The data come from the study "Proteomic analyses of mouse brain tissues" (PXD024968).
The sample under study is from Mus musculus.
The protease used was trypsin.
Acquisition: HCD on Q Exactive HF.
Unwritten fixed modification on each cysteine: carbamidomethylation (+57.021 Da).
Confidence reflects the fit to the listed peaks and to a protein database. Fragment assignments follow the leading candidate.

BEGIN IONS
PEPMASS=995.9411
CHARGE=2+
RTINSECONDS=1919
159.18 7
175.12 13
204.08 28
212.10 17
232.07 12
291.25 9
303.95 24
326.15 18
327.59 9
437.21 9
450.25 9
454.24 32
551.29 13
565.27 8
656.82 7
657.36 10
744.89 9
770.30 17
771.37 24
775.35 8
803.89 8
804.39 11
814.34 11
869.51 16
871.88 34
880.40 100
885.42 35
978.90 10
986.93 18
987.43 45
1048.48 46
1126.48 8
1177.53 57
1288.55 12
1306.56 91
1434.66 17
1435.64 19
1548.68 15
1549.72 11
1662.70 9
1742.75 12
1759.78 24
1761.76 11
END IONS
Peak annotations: y1 at 175.12, y4 at 450.25, y5 at 551.29, y7 at 771.37, y8 at 885.42, y9 at 1048.48, y10 at 1177.53, y11 at 1306.56, y12 at 1434.66, y13 at 1548.68, y15 at 1759.78, y15^2+ at 880.40, b2 at 232.07, b7 at 814.34, y11-18 at 1288.55, y15-17 at 1742.75, y15-17^2+ at 871.88, a2 at 204.08, precursor-18^2+ at 986.93, precursor-17^2+ at 987.43, int. PN at 212.10, int. PNN at 326.15, int. PNNK at 454.24
Top hit: CAPNNKEEYNGYTGAFR
Confidence: confident, 99%
Theoretical neutral mass: 1989.8639 Da
Mass error: +1.9 ppm
Matched intensity: 76%
Observed mass: 1989.868 Da
Stretches of unproven order: C1-A2, P3-N4, G11-Y12, G14-F16